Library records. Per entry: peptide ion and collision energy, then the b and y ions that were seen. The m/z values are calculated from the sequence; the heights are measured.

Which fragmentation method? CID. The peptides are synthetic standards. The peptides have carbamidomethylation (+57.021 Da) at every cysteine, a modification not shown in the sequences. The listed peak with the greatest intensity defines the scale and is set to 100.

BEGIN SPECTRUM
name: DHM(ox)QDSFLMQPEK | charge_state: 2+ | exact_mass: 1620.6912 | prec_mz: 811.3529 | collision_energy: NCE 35
ProductMz	rel. int.	label
253.093	20	b2
276.155	4	y2
373.208	61	y3
400.129	10	b3
501.267	14	y4
528.187	6	b4
625.252	22	b10^2+
632.307	24	y5
643.214	20	b5
685.310	12	y11^2+
730.246	6	b6
738.300	4	b12^2+
745.391	22	y6
753.839	100	y12^2+
877.315	8	b7
892.460	10	y7
979.492	43	y8
990.399	24	b8
1094.519	25	y9
1121.439	31	b9
1222.577	33	y10
1249.498	80	b10
1369.613	47	y11
1475.593	6	b12
END SPECTRUM

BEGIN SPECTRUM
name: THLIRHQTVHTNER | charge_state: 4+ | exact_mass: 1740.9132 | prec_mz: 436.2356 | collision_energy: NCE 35
ProductMz	rel. int.	label
175.119	2	y1
239.114	26	b2
260.130	3	y4^2+
304.162	1	y2
311.195	2	b5^2+
328.659	4	y5^2+
352.198	7	b3
379.725	2	b6^2+
408.563	7	b10^3+
418.204	12	y3
428.717	8	y7^2+
443.754	1	b7^2+
464.248	17	y11^3+
480.260	2	b12^3+
494.278	4	b8^2+
501.943	100	y12^3+
519.252	10	y4
523.274	4	b13^3+
543.812	6	b9^2+
547.629	7	y13^3+
561.276	2	y9^2+
612.341	5	b10^2+
656.311	4	y5
END SPECTRUM

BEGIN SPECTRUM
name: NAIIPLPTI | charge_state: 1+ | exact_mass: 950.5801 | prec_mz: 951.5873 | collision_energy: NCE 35
ProductMz	rel. int.	label
299.171	6	b3
330.202	29	y3
412.255	9	b4
443.286	1	y4
509.308	5	b5
540.339	100	y5
622.392	19	b6
653.423	17	y6
766.507	3	y7
820.493	5	b8
END SPECTRUM

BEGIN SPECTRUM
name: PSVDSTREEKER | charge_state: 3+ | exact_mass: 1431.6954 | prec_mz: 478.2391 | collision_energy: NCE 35
ProductMz	rel. int.	label
175.119	3	y1
185.092	5	b2
399.187	6	b4
432.257	3	y3
501.230	2	b9^2+
517.765	28	y8^2+
561.299	1	y4
565.278	2	b10^2+
575.278	33	y9^2+
587.267	2	b6
624.813	76	y10^2+
629.799	7	b11^2+
668.329	100	y11^2+
END SPECTRUM

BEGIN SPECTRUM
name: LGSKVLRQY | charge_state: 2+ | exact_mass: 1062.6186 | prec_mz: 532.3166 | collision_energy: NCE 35
ProductMz	rel. int.	label
171.113	3	b2
182.081	2	y1
258.145	3	b3
310.140	3	y2
339.700	2	y5^2+
377.750	6	b7^2+
386.240	18	b4
403.748	14	y6^2+
441.780	31	b8^2+
447.264	34	y7^2+
466.241	33	y3
475.775	48	y8^2+
485.308	22	b5
579.325	86	y4
598.392	10	b6
678.393	100	y5
754.493	15	b7
806.488	9	y6
882.552	2	b8
893.520	5	y7
950.542	4	y8
END SPECTRUM

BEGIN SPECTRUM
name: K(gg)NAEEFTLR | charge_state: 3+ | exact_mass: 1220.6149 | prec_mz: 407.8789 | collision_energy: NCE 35
ProductMz	rel. int.	label
175.119	8	y1
195.129	3	y3^2+
214.616	4	b3^2+
268.663	45	y4^2+
279.138	28	b4^2+
288.203	21	y2
333.184	12	y5^2+
343.659	44	b5^2+
357.188	8	b2
389.251	100	y3
397.706	4	y6^2+
417.193	24	b6^2+
428.225	13	b3
433.224	5	y7^2+
467.717	21	b7^2+
490.246	1	y8^2+
524.259	3	b8^2+
536.319	55	y4
557.268	32	b4
665.362	19	y5
686.310	27	b5
833.379	2	b6
END SPECTRUM

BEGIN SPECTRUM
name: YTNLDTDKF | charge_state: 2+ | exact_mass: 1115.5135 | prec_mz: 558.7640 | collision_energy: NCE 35
ProductMz	rel. int.	label
166.086	17	y1
265.118	30	b2
294.181	10	y2
379.161	17	b3
409.208	23	y3
476.225	70	b8^2+
477.232	7	y8^2+
492.245	20	b4
510.256	23	y4
607.272	23	b5
625.283	53	y5
708.320	7	b6
738.367	23	y6
823.347	23	b7
852.410	100	y7
951.442	30	b8
953.457	13	y8
END SPECTRUM

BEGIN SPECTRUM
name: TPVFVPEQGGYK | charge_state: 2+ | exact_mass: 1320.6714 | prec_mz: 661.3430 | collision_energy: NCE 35
ProductMz	rel. int.	label
199.108	1	b2
298.176	11	b3
341.164	1	y6^2+
424.219	1	y4
439.224	4	y8^2+
445.245	14	b4
512.759	2	y9^2+
544.313	31	b5
552.278	3	y5
562.293	3	y10^2+
610.819	14	y11^2+
641.366	2	b6
681.320	1	y6
770.408	2	b7
778.373	100	y7
877.441	29	y8
1024.510	28	y9
1123.578	8	y10
1175.573	3	b11
END SPECTRUM

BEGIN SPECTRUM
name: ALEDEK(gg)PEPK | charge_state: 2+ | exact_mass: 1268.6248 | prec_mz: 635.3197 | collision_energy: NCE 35
ProductMz	rel. int.	label
185.128	5	b2
244.166	34	y2
314.171	7	b3
373.208	3	y3
400.693	1	b6^2+
421.224	2	y6^2+
429.198	9	b4
470.261	100	y4
478.738	2	y7^2+
513.741	3	b8^2+
543.259	51	y8^2+
558.241	19	b5
562.267	1	b9^2+
599.801	17	y9^2+
712.399	37	y5
800.378	64	b6
841.441	23	y6
897.431	5	b7
956.468	54	y7
1026.474	30	b8
1085.511	37	y8
1123.527	2	b9
END SPECTRUM

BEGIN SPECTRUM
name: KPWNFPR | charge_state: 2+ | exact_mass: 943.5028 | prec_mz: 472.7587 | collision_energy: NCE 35
ProductMz	rel. int.	label
175.119	3	y1
226.155	14	b2
272.172	5	y2
360.185	3	y5^2+
385.703	2	b6^2+
408.711	100	y6^2+
412.234	3	b3
419.240	7	y3
533.283	24	y4
673.346	4	b5
719.362	46	y5
770.398	2	b6
816.415	89	y6
END SPECTRUM